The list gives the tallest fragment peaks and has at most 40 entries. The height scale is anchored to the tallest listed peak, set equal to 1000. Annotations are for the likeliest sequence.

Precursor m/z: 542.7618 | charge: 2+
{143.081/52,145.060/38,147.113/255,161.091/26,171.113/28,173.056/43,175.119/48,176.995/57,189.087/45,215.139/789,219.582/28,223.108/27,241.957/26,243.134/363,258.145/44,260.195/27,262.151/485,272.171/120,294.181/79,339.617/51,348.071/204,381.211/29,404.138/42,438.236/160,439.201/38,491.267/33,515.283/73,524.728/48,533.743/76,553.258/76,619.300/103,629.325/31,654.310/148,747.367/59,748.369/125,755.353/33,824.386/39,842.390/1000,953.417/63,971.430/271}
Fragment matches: 147.113: y1 +K, 294.181: y2 +F, 381.211: y3 +S, 438.236: y4 +G, 553.258: y5 +D, 654.310: y6 +T, 755.353: y7 +T, 842.390: y8 +S, 971.430: y9 +E, 243.134: b2 +IE, 824.386: y8-H2O, 953.417: y9-H2O, 215.139: a2, 145.060: int GS, 161.091: int ST-CO, 173.056: int DG, 189.087: int ST
Proposed peptides: {"IESTTDGSFK": 0.99}
PTMs: none
Elemental formula: C46H73N11O19
Calculated monoisotopic mass: 1083.5084 Da
Protein match: Methylcrotonoyl-CoA carboxylase subunit alpha, mitochondrial (mccc-1, O45430)
Neutral mass: 1083.509 Da
Specificity: one end was not made by the enzyme

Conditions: Biological source: Caenorhabditis elegans. Sample conditions: material: whole worm lysate, RNA bait pulldown; time: gravid adult; medium: NGM plates with E. coli HB101. Protein cleavage by trypsin. The measurements were made on Q Exactive. These are deconvoluted peaks, so an ion of higher charge, the precursor included, can appear at its 1+ m/z.